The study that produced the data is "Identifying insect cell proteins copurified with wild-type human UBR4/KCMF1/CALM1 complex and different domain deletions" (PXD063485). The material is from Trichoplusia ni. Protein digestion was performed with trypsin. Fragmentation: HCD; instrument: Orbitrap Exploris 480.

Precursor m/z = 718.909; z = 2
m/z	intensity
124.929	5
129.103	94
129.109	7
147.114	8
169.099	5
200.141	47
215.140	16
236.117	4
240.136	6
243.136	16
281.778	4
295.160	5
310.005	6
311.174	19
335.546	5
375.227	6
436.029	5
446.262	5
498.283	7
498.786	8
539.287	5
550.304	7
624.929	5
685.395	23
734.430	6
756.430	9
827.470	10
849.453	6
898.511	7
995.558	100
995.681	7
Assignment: EIAKPAAAPAAALDK (almost certain)
Monoisotopic mass: 1435.8035 Da
Bonds covered: 9 of 14
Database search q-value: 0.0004
Matched peaks:
147.11,y1
375.23,y3
446.26,y4
685.40,y7
756.43,y8
827.47,y9
898.51,y10
995.56,y11
498.28,y11^2+
243.14,b2
129.10,y1-18
734.43,b8-18
215.14,a2
169.10,int. PA
200.14,int. AK
240.14,int. PAA
311.17,int. PAAA
539.29,int. PAAALD
498.79,y11^2+ isotope